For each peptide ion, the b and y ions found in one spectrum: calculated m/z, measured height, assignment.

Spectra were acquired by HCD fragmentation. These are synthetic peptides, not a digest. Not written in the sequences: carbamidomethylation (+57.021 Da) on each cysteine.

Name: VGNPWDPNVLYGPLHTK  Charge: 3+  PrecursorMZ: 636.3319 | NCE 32
mz 136.074, int 51, label imm Y
mz 147.113, int 4, label y1
mz 157.097, int 19, label b2
mz 248.160, int 8, label y2
mz 271.140, int 27, label b3
mz 298.182, int 6, label y5^2
mz 326.692, int 6, label y6^2
mz 368.193, int 4, label b4
mz 385.219, int 23, label y3
mz 408.224, int 10, label y7^2
mz 464.766, int 3, label y8^2
mz 498.303, int 2, label y4
mz 514.300, int 1, label y9^2
mz 554.272, int 6, label b5
mz 595.356, int 28, label y5
mz 619.848, int 17, label y11^2
mz 652.378, int 74, label y6
mz 669.299, int 22, label b6
mz 677.362, int 3, label y12^2
mz 766.352, int 1, label b7
mz 770.401, int 2, label y13^2
mz 815.441, int 100, label y7
mz 818.928, int 21, label y14^2
mz 880.395, int 27, label b8
mz 904.460, int 1, label y16^2
mz 928.525, int 38, label y8
mz 979.463, int 17, label b9
mz 1027.594, int 8, label y9
mz 1092.547, int 4, label b10
mz 1141.636, int 3, label y10
mz 1238.689, int 31, label y11
mz 1353.716, int 11, label y12
mz 1539.795, int 2, label y13

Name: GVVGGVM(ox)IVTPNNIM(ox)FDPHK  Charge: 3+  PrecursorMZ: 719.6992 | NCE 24
mz 147.113, int 9, label y1
mz 157.097, int 62, label b2
mz 256.166, int 40, label b3
mz 284.172, int 4, label y2
mz 313.187, int 30, label b4
mz 370.208, int 21, label b5
mz 381.224, int 70, label y3
mz 395.681, int 6, label y6^2
mz 452.223, int 8, label y7^2
mz 469.277, int 23, label b6
mz 496.251, int 10, label y4
mz 509.245, int 8, label y8^2
mz 566.266, int 2, label y9^2
mz 614.793, int 100, label y10^2
mz 616.312, int 17, label b7
mz 643.320, int 21, label y5
mz 665.316, int 66, label y11^2
mz 714.851, int 42, label y12^2
mz 729.396, int 20, label b8
mz 771.393, int 34, label y13^2
mz 790.355, int 50, label y6
mz 828.465, int 17, label b9
mz 844.910, int 63, label y14^2
mz 894.445, int 12, label y15^2
mz 903.439, int 13, label y7
mz 922.955, int 27, label y16^2
mz 929.512, int 19, label b10
mz 951.466, int 91, label y17^2
mz 1001.000, int 47, label y18^2
mz 1005.992, int 2, label b19^2
mz 1017.482, int 7, label y8
mz 1026.565, int 3, label b11
mz 1131.525, int 3, label y9
mz 1140.608, int 2, label b12
mz 1228.578, int 59, label y10
mz 1254.651, int 5, label b13
mz 1329.626, int 34, label y11
mz 1428.694, int 14, label y12
mz 1541.778, int 3, label y13

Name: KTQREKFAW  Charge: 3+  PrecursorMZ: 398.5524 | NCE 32
mz 205.097, int 100, label y1
mz 276.134, int 31, label y2
mz 322.180, int 7, label b5^2
mz 459.761, int 19, label b7^2
mz 482.754, int 8, label y7^2
mz 495.280, int 20, label b8^2
mz 533.277, int 61, label y8^2
mz 643.352, int 68, label b5
mz 771.447, int 11, label b6
mz 836.441, int 6, label y6

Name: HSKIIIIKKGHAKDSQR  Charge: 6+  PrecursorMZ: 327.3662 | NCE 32
mz 175.119, int 100, label y1
mz 177.100, int 3, label b3^2
mz 195.608, int 1, label y3^2
mz 225.098, int 41, label b2
mz 233.642, int 6, label b4^2
mz 281.147, int 1, label y7^3
mz 290.184, int 7, label b5^2
mz 303.178, int 9, label y2
mz 317.169, int 4, label y5^2
mz 342.853, int 1, label y9^3
mz 346.726, int 3, label b6^2
mz 352.688, int 3, label y6^2
mz 353.193, int 14, label b3
mz 385.551, int 3, label y10^3
mz 390.210, int 23, label y3
mz 421.217, int 7, label y7^2
mz 423.246, int 3, label y11^3
mz 449.728, int 11, label y8^2
mz 460.941, int 2, label y12^3
mz 466.277, int 6, label b4
mz 505.237, int 20, label y4
mz 513.776, int 17, label y9^2
mz 577.823, int 11, label y10^2
mz 579.361, int 6, label b5
mz 633.331, int 6, label y5
mz 634.365, int 4, label y11^2
mz 692.445, int 1, label b6
mz 704.369, int 8, label y6
mz 841.427, int 2, label y7
mz 898.449, int 4, label y8

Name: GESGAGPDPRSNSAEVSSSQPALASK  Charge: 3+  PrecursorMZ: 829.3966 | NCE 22
mz 147.113, int 6, label y1
mz 187.071, int 13, label b2
mz 234.145, int 14, label y2
mz 274.103, int 9, label b3
mz 305.182, int 19, label y3
mz 402.162, int 25, label b5
mz 459.183, int 20, label b6
mz 586.356, int 58, label y6
mz 642.284, int 20, label b14^2
mz 671.263, int 24, label b8
mz 706.805, int 65, label b15^2
mz 714.414, int 10, label y7
mz 756.340, int 85, label b16^2
mz 799.856, int 27, label b17^2
mz 801.446, int 38, label y8
mz 843.372, int 14, label b18^2
mz 888.479, int 51, label y9
mz 908.463, int 81, label y18^2
mz 950.917, int 32, label b20^2
mz 975.511, int 100, label y10
mz 1014.503, int 39, label y20^2
mz 1034.962, int 12, label b22^2
mz 1043.014, int 76, label y21^2
mz 1074.579, int 29, label y11
mz 1091.504, int 15, label b23^2
mz 1203.622, int 14, label y12
mz 1412.604, int 12, label b15

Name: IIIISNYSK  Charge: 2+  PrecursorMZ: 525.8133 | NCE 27
mz 147.113, int 1, label y1
mz 227.175, int 48, label b2
mz 234.145, int 1, label y2
mz 340.259, int 8, label b3
mz 356.187, int 1, label y6^2
mz 397.208, int 2, label y3
mz 412.729, int 3, label y7^2
mz 453.344, int 1, label b4
mz 469.271, int 1, label y8^2
mz 511.251, int 3, label y4
mz 540.376, int 1, label b5
mz 598.283, int 25, label y5
mz 711.367, int 35, label y6
mz 824.451, int 100, label y7
mz 937.535, int 9, label y8

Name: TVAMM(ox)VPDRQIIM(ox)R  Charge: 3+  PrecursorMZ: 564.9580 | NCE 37
mz 175.119, int 50, label y1
mz 201.123, int 100, label b2
mz 272.160, int 18, label b3
mz 416.745, int 24, label y6^2
mz 522.785, int 23, label y8^2
mz 572.319, int 26, label y9^2
mz 645.836, int 21, label y10^2
mz 711.357, int 14, label y11^2
mz 746.875, int 55, label y12^2
mz 796.409, int 5, label y13^2
mz 1143.630, int 14, label y9

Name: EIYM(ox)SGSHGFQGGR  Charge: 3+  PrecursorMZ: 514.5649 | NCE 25
mz 243.134, int 6, label b2
mz 289.162, int 4, label y3
mz 379.688, int 6, label y7^2
mz 417.220, int 3, label y4
mz 423.204, int 2, label y8^2
mz 451.715, int 17, label y9^2
mz 495.231, int 83, label y10^2
mz 564.289, int 3, label y5
mz 568.749, int 61, label y11^2
mz 621.310, int 10, label y6
mz 650.280, int 100, label y12^2
mz 706.822, int 2, label y13^2
mz 758.369, int 2, label y7
mz 989.455, int 4, label y10

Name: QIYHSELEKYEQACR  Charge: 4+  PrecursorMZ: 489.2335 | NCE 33
mz 175.119, int 31, label y1
mz 203.597, int 2, label y3^2
mz 242.150, int 2, label b2
mz 271.640, int 3, label b4^2
mz 335.150, int 51, label y2
mz 405.213, int 4, label b3
mz 406.187, int 100, label y3
mz 413.679, int 5, label y6^2
mz 474.230, int 3, label b11^3
mz 477.727, int 45, label y7^2
mz 517.240, int 69, label y12^3
mz 534.245, int 88, label y4
mz 542.248, int 21, label y8^2
mz 571.595, int 26, label y13^3
mz 598.790, int 41, label y9^2
mz 609.289, int 5, label y14^3
mz 629.304, int 11, label b5
mz 663.288, int 98, label y5
mz 706.827, int 73, label y11^2
mz 710.841, int 8, label b11^2
mz 775.357, int 11, label y12^2
mz 826.351, int 90, label y6
mz 954.446, int 22, label y7
mz 1000.473, int 5, label b8
mz 1083.489, int 9, label y8